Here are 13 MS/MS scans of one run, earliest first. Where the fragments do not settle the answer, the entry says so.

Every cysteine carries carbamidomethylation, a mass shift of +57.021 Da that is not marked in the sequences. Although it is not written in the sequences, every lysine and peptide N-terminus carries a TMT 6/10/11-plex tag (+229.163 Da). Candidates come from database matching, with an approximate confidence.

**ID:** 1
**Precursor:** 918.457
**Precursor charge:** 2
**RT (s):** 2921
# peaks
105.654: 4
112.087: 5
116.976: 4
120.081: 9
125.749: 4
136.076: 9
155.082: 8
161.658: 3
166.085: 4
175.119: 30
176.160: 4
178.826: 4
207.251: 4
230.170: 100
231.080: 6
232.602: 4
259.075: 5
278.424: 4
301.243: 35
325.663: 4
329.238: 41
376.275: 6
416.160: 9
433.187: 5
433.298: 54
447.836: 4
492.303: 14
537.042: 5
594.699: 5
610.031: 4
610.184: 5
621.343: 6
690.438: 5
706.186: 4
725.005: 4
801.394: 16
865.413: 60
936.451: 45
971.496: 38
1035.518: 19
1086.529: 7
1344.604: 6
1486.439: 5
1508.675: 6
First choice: unidentified
Precursor neutral mass: 1834.899 Da

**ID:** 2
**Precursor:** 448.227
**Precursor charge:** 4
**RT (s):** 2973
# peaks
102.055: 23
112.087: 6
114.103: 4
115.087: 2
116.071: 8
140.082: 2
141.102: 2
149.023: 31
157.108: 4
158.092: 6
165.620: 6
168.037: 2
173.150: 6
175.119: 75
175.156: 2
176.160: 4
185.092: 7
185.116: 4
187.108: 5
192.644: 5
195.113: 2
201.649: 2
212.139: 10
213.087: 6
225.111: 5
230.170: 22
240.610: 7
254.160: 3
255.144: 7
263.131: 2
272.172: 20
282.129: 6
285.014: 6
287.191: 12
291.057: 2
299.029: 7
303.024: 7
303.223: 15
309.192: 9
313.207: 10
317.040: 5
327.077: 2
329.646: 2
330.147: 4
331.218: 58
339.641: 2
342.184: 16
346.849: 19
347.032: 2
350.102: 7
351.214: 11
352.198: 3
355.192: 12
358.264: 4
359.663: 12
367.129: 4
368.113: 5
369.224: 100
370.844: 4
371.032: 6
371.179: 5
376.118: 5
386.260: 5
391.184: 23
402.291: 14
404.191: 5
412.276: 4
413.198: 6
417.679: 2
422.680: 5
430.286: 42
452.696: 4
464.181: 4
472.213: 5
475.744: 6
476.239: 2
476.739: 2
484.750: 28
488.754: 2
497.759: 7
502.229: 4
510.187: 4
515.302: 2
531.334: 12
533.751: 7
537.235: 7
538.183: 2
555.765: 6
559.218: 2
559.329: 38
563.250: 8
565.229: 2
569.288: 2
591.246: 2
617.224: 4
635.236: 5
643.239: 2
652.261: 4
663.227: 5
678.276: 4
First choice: TVELDVADVPDPPR with a calcium ion in place of two protons (+37.947 Da) (unlocalised) (probable)
Organism: Mus musculus
Precursor neutral mass: 1788.879 Da
Labelled peaks:
- 369.224: y3+
- 175.119: y1+
- 331.218: b1+
- 430.286: b2+
- 559.329: b3+
- 102.055: immonium E
- 230.170: tag ion
- 272.172: y2+
- 303.223: a1+
- 402.291: a2+
- 531.334: a3+
- 359.663: y6++
- 351.214: y3-H2O+
- 255.144: y2-NH3+
- 350.102: int VPD[Cation:Ca]
- 158.092: y1-NH3+
- 112.087: immonium R-NH3
- 185.116: y3++
- 157.108: y1-H2O+
- 452.696: y8++
- 502.229: y9++
- 412.276: b2-H2O+
- 254.160: y2-H2O+
- 352.198: y3-NH3+
- 195.113: int PP

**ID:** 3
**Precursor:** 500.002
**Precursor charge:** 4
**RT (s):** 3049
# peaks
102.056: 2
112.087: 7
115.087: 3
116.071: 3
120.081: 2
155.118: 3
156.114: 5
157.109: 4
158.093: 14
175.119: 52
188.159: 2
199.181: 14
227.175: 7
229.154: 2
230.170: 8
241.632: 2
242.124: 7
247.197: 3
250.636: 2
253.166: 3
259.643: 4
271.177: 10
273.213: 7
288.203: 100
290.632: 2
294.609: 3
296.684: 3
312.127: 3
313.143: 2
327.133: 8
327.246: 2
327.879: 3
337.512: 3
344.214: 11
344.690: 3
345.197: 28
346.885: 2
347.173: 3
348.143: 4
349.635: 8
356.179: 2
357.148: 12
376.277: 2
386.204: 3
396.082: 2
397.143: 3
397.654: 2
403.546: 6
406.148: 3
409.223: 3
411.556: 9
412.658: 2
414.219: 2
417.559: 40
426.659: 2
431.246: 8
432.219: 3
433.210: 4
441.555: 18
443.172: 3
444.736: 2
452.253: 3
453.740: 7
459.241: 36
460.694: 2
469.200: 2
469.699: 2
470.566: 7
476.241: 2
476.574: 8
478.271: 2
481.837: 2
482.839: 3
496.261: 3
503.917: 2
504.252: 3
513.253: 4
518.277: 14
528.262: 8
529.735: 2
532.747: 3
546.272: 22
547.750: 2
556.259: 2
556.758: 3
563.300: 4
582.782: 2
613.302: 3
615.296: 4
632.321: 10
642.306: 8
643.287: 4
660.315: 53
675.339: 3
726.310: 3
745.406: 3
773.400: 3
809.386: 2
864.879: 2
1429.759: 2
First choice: DNSNIILLGDSQGDLR and a calcium ion in place of two protons (+37.947 Da), position not fixed by the fragments (probable)
Organism: Mus musculus
Precursor neutral mass: 1995.979 Da
Labelled peaks:
- 288.203: y2+
- 660.315: b4+
- 175.119: y1+
- 459.241: b2+
- 345.197: b1+
- 546.272: b3+
- 518.277: a3+
- 199.181: int II-CO
- 158.093: y1-NH3+
- 357.148: y6++
- 271.177: y2-NH3+
- 632.321: a4+
- 230.170: tag ion
- 528.262: b3-H2O+
- 431.246: a2+
- 642.306: b4-H2O+
- 112.087: immonium R-NH3
- 227.175: int II
- 157.109: y1-H2O+
- 348.143: y6-H2O++
- 643.287: b4-NH3+
- 773.400: b5+
- 556.758: y10++ M+1
- 443.172: y8++
- 406.148: y7-NH3++
- 745.406: a5+
- 556.259: y10++

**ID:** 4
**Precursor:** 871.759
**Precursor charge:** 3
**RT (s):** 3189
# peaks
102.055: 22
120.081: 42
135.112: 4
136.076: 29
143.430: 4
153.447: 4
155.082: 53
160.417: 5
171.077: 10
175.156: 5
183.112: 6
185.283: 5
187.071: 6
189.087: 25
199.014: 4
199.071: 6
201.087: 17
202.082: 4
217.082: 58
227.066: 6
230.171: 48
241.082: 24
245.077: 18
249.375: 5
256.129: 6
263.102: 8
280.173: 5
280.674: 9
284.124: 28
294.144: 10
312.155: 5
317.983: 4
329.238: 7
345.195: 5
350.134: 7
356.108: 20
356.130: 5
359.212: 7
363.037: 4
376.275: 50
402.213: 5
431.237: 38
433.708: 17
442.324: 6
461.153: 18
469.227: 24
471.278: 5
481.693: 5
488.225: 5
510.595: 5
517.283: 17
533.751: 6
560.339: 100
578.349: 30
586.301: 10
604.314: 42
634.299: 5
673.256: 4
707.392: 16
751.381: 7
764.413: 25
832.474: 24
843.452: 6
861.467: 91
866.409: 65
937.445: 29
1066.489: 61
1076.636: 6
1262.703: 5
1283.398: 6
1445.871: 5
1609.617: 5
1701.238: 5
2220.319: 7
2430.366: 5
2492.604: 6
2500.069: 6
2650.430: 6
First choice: ESASFDAEISEEDIPGEW[Oxidation]K (probable)
Modifications: oxidation on W18
Matched intensity: 73%
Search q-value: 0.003
Organism: Mus musculus
Precursor neutral mass: 2612.255 Da
Order not shown by the fragments: S2-A3, I9-I14
Labelled peaks:
- 560.339: y2-H2O+
- 861.467: y5+
- 866.409: b6+
- 1066.489: b8+
- 217.082: int SE
- 155.082: int PG
- 376.275: y1+
- 230.171: tag ion
- 604.314: b4+
- 120.081: immonium F
- 431.237: y5++
- 578.349: y2+
- 937.445: b7+
- 284.124: int PGE
- 189.087: int SE-CO
- 764.413: y4+
- 102.055: immonium E
- 245.077: int ED
- 461.153: int SEED
- 517.283: b3+
- 201.087: int AE
- 707.392: y3+
- 586.301: b4-H2O+
- 263.102: int FD
- 350.134: int SFD
- 751.381: b5+
- 359.212: b1+
- 227.066: int ED-H2O
- 187.071: int DA
- 843.452: y5-H2O+
- 199.071: int SE-H2O
- 345.195: y3-H2O++

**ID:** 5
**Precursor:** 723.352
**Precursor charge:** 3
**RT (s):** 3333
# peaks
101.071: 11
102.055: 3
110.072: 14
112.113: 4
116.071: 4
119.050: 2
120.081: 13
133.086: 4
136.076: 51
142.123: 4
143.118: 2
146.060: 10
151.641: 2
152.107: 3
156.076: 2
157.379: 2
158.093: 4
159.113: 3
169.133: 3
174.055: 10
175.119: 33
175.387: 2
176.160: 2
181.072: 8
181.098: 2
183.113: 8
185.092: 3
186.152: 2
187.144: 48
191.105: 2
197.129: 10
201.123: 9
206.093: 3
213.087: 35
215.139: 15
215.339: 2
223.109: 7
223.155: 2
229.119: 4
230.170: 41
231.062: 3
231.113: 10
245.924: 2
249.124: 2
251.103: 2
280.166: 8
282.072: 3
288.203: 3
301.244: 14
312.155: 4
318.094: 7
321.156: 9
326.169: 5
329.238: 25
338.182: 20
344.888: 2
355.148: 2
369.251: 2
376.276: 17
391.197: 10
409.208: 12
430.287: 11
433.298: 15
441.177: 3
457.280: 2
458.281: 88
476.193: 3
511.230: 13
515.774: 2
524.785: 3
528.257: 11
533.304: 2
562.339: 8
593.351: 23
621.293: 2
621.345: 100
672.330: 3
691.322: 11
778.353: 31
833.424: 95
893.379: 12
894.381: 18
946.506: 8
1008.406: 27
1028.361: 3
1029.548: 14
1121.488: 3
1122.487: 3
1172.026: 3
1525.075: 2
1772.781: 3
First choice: VEYPDLTIDDSYW[Trp->Kynurenin]YR (probable)
Modifications: oxidation to kynurenine on W13
Matched intensity: 75%
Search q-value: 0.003
Organism: Mus musculus
Precursor neutral mass: 2167.034 Da
Order not shown by the fragments: P4-D5
Labelled peaks:
- 621.345: b3+
- 833.424: b5+
- 458.281: b2+
- 136.076: immonium Y
- 187.144: int LT-CO
- 230.170: tag ion
- 213.087: int PD
- 175.119: y1+
- 778.353: y5+
- 1008.406: y7+
- 329.238: b1+
- 593.351: a3+
- 338.182: y2+
- 215.139: int LT
- 301.244: a1+
- 1029.548: b7-H2O+
- 511.230: y3-NH3+
- 893.379: y6+
- 691.322: y4+
- 430.287: a2+
- 528.257: y3+
- 197.129: int LT-H2O
- 321.156: y2-NH3+
- 201.123: int DL-CO
- 946.506: b6+
- 318.094: int DDS
- 223.109: int SY-CO
- 326.169: int PDL
- 229.119: int DL
- 158.093: y1-NH3+
- 1122.487: y8+ M+1
- 231.062: int DD
- 1121.488: y8+
- 102.055: immonium E
- 185.092: int PD-CO
- 441.177: int SYW[Trp->Kynurenin]
- 251.103: int SY

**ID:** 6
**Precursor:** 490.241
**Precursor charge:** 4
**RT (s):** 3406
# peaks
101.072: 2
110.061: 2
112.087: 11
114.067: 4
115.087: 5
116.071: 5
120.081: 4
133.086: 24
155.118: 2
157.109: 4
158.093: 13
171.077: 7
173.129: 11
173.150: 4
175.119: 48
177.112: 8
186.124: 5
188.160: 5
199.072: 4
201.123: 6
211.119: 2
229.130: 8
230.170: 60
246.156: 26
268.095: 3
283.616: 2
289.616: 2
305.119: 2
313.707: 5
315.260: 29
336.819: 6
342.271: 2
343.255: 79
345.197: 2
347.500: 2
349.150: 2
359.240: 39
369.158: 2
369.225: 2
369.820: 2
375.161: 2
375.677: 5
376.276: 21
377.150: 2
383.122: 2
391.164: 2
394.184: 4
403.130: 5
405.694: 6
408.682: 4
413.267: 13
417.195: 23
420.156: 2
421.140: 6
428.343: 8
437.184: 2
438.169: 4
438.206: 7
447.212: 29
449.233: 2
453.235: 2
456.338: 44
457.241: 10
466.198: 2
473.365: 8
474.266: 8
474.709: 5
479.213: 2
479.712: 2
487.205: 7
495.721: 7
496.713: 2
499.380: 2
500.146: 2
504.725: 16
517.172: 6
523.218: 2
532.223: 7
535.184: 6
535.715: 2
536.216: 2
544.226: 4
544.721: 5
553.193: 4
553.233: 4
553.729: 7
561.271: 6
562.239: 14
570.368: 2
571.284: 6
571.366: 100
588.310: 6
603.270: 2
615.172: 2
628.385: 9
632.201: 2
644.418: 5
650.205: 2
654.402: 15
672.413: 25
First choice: no peptide assigned
Precursor neutral mass: 1956.935 Da

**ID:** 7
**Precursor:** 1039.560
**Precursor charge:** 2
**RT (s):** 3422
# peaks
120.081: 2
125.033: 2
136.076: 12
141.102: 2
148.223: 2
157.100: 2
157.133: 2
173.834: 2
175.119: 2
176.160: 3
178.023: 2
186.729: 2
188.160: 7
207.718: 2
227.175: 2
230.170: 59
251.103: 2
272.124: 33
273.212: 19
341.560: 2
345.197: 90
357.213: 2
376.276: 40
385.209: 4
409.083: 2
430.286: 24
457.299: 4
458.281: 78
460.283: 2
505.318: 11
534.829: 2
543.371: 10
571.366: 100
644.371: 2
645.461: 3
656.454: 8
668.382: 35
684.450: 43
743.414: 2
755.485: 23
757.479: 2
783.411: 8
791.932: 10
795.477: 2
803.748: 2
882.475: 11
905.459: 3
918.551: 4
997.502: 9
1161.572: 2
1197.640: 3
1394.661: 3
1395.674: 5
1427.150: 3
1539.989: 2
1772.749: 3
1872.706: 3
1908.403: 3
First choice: DLLLAYYDVDYEK (likely)
Precursor neutral mass: 2077.105 Da
Labelled peaks:
- 571.366: b3+
- 345.197: b1+
- 458.281: b2+
- 230.170: tag ion
- 684.450: b4+
- 376.276: y1+
- 668.382: y3+
- 430.286: a2+
- 755.485: b5+
- 136.076: immonium Y
- 882.475: y5+
- 505.318: y2+
- 543.371: a3+
- 997.502: y6+
- 783.411: y4+
- 656.454: a4+
- 1395.674: y9+ M+1
- 918.551: b6+
- 1394.661: y9+
- 227.175: int LL

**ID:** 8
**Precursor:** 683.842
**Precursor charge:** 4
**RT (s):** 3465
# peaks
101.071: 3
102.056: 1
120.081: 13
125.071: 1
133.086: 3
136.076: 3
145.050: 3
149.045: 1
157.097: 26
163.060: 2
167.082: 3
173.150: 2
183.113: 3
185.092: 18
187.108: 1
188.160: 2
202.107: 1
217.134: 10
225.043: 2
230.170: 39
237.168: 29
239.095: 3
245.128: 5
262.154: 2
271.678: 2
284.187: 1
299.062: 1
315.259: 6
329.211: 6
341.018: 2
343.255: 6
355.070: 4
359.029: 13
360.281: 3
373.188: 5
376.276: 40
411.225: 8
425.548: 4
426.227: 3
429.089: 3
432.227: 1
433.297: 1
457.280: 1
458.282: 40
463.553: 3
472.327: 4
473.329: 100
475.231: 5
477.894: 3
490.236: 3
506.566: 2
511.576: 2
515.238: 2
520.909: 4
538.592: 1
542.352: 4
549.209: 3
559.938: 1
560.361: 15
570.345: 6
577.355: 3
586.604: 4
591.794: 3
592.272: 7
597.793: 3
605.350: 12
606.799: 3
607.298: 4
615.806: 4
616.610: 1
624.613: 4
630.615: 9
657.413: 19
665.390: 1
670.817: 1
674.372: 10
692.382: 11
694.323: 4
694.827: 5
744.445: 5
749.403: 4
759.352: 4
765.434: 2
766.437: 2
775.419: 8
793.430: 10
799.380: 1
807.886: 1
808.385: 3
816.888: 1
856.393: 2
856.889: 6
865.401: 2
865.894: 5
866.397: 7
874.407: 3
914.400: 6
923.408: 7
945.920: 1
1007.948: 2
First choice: IDFSTPFQVEEVDDVSPSPK with a calcium ion in place of two protons (+37.947 Da); the site is not settled (probable)
Organism: Mus musculus
Precursor neutral mass: 2731.339 Da
Labelled peaks:
- 473.329: y2+
- 458.282: b2+
- 376.276: y1+
- 230.170: tag ion
- 237.168: y2++
- 157.097: int SP-CO
- 657.413: y4+
- 185.092: int SP
- 560.361: y3+
- 120.081: immonium F
- 605.350: b3+
- 692.382: b4+
- 674.372: b4-H2O+
- 217.134: int PF-CO
- 793.430: b5+
- 775.419: b5-H2O+
- 329.211: y4++
- 343.255: b1+
- 315.259: a1+
- 373.188: int PFQ
- 744.445: y5+
- 245.128: int PF
- 542.352: y3-H2O+
- 101.071: immonium Q
- 167.082: int SP-H2O
- 577.355: a3+
- 271.678: y3-H2O++
- 765.434: a5+
- 102.056: immonium E
- 187.108: int VS

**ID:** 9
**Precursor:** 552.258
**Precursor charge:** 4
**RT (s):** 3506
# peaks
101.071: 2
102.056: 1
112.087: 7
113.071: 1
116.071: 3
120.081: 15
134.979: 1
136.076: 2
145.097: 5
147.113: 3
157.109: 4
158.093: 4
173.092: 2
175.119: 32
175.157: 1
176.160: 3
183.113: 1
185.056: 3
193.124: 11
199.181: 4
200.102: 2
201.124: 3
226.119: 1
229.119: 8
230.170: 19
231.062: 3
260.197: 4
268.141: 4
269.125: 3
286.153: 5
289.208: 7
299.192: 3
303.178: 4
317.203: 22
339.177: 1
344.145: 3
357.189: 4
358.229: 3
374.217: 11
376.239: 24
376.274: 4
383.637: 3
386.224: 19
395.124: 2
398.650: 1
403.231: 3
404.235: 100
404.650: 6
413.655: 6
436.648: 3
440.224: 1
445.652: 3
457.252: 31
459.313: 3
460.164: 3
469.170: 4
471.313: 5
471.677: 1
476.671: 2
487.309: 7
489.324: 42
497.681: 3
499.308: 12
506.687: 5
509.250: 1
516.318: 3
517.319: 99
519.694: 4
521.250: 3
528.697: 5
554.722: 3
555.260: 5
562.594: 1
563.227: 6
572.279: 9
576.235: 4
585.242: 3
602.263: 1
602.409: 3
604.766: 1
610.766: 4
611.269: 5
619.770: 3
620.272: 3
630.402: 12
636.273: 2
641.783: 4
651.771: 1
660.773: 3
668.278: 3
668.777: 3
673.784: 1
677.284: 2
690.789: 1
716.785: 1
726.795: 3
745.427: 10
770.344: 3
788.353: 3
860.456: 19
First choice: SSLLDDLLTESEDM[Oxidation]AQR + a calcium ion in place of two protons (+37.947 Da) (site open) (probable)
Organism: Mus musculus
Precursor neutral mass: 2205.003 Da
Labelled peaks:
- 404.235: b2+
- 517.319: b3+
- 489.324: a3+
- 175.119: y1+
- 457.252: y4-CH4SO+
- 376.239: a2+
- 317.203: b1+
- 860.456: b6+
- 386.224: b2-H2O+
- 230.170: tag ion
- 630.402: b4+
- 499.308: b3-H2O+
- 374.217: y3+
- 745.427: b5+
- 572.279: y5-CH4SO+
- 229.119: int LD
- 112.087: immonium R-NH3
- 289.208: a1+
- 413.655: y7-CH4SO++
- 286.153: y2-NH3+
- 303.178: y2+
- 157.109: y1-H2O+
- 158.093: y1-NH3+
- 357.189: y3-NH3+
- 641.783: y11-CH4SO++
- 231.062: int DD
- 201.124: int SL
- 521.250: y4+
- 344.145: int LDD
- 602.409: a4+
- 436.648: y7-H2O++
- 445.652: y7++
- 101.071: immonium Q
- 200.102: int AQ
- 636.273: y5+
- 102.056: immonium E
- 673.784: y11++
- 183.113: int SL-H2O

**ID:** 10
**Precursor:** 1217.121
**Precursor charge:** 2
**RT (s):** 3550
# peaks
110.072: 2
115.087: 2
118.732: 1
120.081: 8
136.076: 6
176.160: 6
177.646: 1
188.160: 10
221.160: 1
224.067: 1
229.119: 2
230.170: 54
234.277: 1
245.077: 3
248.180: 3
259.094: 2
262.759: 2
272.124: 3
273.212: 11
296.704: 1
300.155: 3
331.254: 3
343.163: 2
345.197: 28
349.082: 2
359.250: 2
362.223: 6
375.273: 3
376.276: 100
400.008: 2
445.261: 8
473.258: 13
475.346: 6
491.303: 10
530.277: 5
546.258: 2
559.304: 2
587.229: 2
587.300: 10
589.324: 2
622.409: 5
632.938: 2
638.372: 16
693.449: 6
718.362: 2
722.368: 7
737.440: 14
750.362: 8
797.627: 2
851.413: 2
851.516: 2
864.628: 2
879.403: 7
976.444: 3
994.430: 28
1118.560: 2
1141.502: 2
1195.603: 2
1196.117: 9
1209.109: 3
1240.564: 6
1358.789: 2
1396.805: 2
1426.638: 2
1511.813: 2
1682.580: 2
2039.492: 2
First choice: DQGGYEDFVEGLRVFDK selected as M+1 (probable)
Modifications: only the fixed ones
Matched intensity: 73%
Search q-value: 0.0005
Organism: Mus musculus
Precursor neutral mass: 2432.227 Da (M+1 peak)
Order not shown by the fragments: E10-G11, L12-R13
Labelled peaks:
- 376.276: y1+
- 230.170: tag ion
- 994.430: b7+
- 345.197: b1+
- 638.372: y3+
- 737.440: y4+
- 473.258: b2+
- 587.300: b4+
- 491.303: y2+
- 750.362: b5+
- 445.261: a2+
- 120.081: immonium F
- 879.403: b6+
- 722.368: a5+
- 1240.564: b9+
- 136.076: immonium Y
- 530.277: b3+
- 300.155: int EGL
- 245.077: int ED
- 1426.638: b11+
- 559.304: a4+
- 359.250: y1-NH3+
- 1141.502: b8+
- 229.119: int VE
- 851.413: a6+

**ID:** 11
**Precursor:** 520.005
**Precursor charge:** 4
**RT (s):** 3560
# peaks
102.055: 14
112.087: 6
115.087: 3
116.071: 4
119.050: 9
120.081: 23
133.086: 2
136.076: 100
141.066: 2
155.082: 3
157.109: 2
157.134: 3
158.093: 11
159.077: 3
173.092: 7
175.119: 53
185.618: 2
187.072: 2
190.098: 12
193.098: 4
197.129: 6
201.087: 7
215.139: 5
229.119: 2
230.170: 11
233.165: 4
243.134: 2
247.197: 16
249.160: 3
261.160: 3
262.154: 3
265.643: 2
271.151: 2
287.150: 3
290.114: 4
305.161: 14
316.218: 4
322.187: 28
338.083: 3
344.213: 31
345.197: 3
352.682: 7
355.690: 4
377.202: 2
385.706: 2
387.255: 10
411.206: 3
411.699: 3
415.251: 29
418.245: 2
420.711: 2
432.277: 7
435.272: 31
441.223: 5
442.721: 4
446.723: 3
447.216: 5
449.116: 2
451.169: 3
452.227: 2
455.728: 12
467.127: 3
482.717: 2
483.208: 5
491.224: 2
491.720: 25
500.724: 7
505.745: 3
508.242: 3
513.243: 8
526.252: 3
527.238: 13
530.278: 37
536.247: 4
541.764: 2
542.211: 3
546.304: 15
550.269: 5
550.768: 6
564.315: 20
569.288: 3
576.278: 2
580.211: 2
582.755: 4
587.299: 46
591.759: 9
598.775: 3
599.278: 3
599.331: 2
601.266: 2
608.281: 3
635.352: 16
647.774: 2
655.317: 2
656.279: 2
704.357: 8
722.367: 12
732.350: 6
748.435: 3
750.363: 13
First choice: NADGYIDAEELAEIFR plus a sodium ion in place of a proton (+21.982 Da), site not determined (probable)
Organism: Mus musculus
Precursor neutral mass: 2075.991 Da
Labelled peaks:
- 136.076: immonium Y
- 175.119: y1+
- 587.299: b4+
- 530.278: b3+
- 344.213: b1+
- 435.272: y3+
- 415.251: b2+
- 322.187: y2+
- 120.081: immonium F
- 564.315: y4+
- 635.352: y5+
- 546.304: y4-H2O+
- 305.161: y2-NH3+
- 102.055: immonium E
- 750.363: b5+
- 722.367: a5+
- 158.093: y1-NH3+
- 230.170: tag ion
- 387.255: a2+
- 201.087: int AE
- 173.092: int AE-CO
- 112.087: immonium R-NH3
- 732.350: b5-H2O+
- 550.768: y9++ M+1
- 550.269: y9++
- 215.139: int EI-CO
- 316.218: a1+
- 233.165: int IF-CO
- 599.278: y10-NH3++
- 505.745: y8-H2O++
- 261.160: int IF
- 748.435: y6+
- 569.288: b4-H2O+
- 159.077: int AD-CO
- 243.134: int EI
- 157.109: y1-H2O+
- 541.764: y9-NH3++
- 187.072: int AD
- 418.245: y3-NH3+
- 229.119: int ID

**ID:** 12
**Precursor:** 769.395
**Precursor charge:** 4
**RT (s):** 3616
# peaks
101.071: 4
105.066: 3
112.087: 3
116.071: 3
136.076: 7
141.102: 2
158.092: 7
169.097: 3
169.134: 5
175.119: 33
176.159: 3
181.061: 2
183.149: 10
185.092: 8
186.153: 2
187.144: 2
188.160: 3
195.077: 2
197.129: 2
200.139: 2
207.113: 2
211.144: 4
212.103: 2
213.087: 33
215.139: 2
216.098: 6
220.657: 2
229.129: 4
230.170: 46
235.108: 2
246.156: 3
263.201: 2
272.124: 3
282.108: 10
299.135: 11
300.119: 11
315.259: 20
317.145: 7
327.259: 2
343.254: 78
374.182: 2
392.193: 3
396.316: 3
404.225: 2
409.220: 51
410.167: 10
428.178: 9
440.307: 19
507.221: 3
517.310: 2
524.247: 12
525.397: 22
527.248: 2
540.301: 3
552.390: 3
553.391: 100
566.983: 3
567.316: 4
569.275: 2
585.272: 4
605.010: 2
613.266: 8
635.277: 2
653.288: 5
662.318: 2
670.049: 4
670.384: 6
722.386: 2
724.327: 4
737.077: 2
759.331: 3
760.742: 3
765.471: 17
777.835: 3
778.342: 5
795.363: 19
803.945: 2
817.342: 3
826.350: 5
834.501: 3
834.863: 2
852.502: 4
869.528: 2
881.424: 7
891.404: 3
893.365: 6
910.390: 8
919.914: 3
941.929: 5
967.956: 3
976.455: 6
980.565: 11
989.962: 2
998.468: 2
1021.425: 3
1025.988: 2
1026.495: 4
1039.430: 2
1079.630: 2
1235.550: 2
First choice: none found
Precursor neutral mass: 3073.551 Da

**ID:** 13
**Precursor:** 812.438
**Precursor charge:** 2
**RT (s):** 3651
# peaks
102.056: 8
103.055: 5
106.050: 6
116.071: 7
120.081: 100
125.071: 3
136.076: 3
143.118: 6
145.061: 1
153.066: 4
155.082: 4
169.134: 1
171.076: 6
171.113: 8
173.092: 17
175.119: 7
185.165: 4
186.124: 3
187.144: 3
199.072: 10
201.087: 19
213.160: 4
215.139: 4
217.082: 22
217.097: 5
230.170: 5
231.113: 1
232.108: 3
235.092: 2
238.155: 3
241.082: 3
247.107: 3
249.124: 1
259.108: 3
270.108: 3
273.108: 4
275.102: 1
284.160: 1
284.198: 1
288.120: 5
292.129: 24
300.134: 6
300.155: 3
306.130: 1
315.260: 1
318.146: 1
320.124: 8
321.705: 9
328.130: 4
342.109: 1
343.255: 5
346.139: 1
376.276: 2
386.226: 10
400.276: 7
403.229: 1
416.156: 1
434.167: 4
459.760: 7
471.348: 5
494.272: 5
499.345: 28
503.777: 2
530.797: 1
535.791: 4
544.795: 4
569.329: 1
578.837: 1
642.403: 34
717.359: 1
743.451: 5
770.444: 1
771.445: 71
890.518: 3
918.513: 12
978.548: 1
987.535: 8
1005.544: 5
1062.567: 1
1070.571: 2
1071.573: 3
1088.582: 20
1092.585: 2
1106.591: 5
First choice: IGVE[Methyl]EFSTLVAES (probable)
Modifications: methylation on E4
Matched intensity: 69%
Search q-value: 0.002
Organism: Mus musculus
Precursor neutral mass: 1622.861 Da
Order not shown by the fragments: L9-V10
Labelled peaks:
- 120.081: immonium F
- 771.445: b5+
- 642.403: b4+
- 499.345: b3+
- 217.082: y2-H2O+
- 1088.582: b8-H2O+
- 201.087: int AE
- 173.092: int AE-CO
- 918.513: b6+
- 171.113: int VA
- 987.535: b7-H2O+
- 102.056: immonium E
- 400.276: b2+
- 143.118: int VA-CO
- 106.050: y1+
- 230.170: tag ion
- 1106.591: b8+
- 471.348: a3+
- 288.120: y3-H2O+
- 1005.544: b7+
- 743.451: a5+
- 343.255: b1+
- 273.108: int E[Methyl]E
- 213.160: int LV
- 185.165: int LV-CO
- 215.139: int TL
- 890.518: a6+
- 187.144: int TL-CO
- 300.155: int GVE[Methyl]
- 235.092: y2+
- 315.260: a1+
- 284.198: int LVA
- 306.130: y3+

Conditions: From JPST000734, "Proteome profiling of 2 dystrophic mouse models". The biological source of the sample is Mus musculus. Proteome profiling of tibialis anterior muscle from wild-type C57BL/6 mice and two dystrophin-deficient Duchenne muscular dystrophy models (mdx and mdx52) at three ages, with three mice per group. Each age was analysed as one TMT10 set containing all three genotypes, then fractionated by peptide isoelectric focusing. Sample details: strain: C57BL/6 background; material: tibialis anterior muscle; health: mixed: healthy and Duchenne muscular dystrophy models; multiplexed genotypes: wild type, mdx, mdx52 (3 mice each); fraction: IEF fraction 04. Protease: trypsin. The mass spectrometer used was Q Exactive, with HCD as the fragmentation method.